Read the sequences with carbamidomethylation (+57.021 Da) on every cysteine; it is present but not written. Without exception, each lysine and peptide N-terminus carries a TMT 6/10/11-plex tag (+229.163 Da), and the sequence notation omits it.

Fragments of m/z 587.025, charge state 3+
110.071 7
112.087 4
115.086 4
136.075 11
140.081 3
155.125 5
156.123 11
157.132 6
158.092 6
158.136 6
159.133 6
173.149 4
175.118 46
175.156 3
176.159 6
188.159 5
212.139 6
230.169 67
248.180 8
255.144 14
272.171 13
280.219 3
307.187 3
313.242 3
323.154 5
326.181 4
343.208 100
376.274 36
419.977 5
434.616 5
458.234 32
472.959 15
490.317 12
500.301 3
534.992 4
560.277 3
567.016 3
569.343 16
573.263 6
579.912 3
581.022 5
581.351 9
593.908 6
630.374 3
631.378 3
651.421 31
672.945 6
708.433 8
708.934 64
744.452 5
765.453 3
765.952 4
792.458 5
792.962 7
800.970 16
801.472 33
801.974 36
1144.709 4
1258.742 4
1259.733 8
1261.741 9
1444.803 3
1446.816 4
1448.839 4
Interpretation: KIKEDDAPR
Estimated probability: 99%
Molecular formula: C69[13C]12H138N17[15N]3O22; Theoretical neutral mass: 1758.0608 Da; Explained intensity: 52%; Cleavages seen: 5 of 8; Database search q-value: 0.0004; Measured neutral mass: 1758.053 Da
Interpreted peaks:
175.12	y1+
272.17	y2+
343.21	y3+
458.23	y4+
573.26	y5+
593.91	b4++
651.42	b5++
708.93	b6++
744.45	b7++
158.09	y1-NH3+
255.14	y2-NH3+
326.18	y3-NH3+
581.02	parent-H2O+++
581.35	parent-NH3+++
112.09	Imm-R-NH3
230.17	intact tag

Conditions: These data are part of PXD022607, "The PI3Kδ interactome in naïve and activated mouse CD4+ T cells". Species: Mus musculus. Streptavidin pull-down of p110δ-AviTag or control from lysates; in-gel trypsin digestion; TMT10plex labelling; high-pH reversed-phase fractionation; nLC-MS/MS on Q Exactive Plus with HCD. The sample: material: CD4+ T cell blasts; extract: streptavidin affinity purification; mixed: p110δ-AviTag vs control pull-down, unstimulated vs TCR-stimulated. For digestion, trypsin was used. Instrument: Q Exactive Plus; fragmentation: HCD.